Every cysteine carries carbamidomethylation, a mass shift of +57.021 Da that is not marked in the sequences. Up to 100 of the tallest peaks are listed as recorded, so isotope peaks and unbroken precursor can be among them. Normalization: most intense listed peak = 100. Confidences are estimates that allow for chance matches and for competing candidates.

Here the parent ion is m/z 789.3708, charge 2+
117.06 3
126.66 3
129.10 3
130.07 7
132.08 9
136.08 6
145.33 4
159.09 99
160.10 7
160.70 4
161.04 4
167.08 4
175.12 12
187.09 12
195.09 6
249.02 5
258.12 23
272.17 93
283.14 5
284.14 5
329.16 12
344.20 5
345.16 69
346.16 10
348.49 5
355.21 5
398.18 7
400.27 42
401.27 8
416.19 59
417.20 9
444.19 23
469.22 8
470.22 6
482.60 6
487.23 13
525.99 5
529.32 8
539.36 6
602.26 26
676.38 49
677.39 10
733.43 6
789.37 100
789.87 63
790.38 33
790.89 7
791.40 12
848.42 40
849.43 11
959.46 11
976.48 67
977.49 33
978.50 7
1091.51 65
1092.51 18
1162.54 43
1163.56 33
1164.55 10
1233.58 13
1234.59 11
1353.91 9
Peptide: SAWAADQGDFEKPR
Reliability: very strong, 99%
Molecular formula: C69H100N20O23
Precursor mass error: +0.0 ppm
Source protein: Epidermal growth factor receptor kinase substrate 8 (EPS8, Q12929)
Neutral mass: 1576.727 Da
Residues whose order the peaks leave open: S1-W3
Annotated peaks: y(1) = 175.12; y(2) = 272.17; y(3) = 400.27; y(4) = 529.32; y(5) = 676.38; y(6) = 791.40; y(7) = 848.42; y(8) = 976.48; y(9) = 1091.51; y(10) = 1162.54; y(11) = 1233.58; b(3) = 345.16; b(4) = 416.19; b(5) = 487.23; b(6) = 602.26; y(8)-NH3 = 959.46; b(4)-H2O = 398.18; b(5)-H2O = 469.22; precursor++ = 789.37; int(AW) = 258.12; int(AWA) = 329.16; int(WAAD) = 444.19; immonium W = 159.09; immonium W iso1 = 160.10; b(3) iso1 = 346.16; y(3) iso1 = 401.27; b(4) iso1 = 417.20; y(5) iso1 = 677.39; precursor++ iso1 = 789.87; precursor++ iso2 = 790.38; precursor++ iso3 = 790.89; y(7) iso1 = 849.43; y(8) iso1 = 977.49; y(9) iso1 = 1092.51; y(11) iso1 = 1234.59

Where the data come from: The sample was obtained from Homo sapiens. Fragmentation was done with HCD.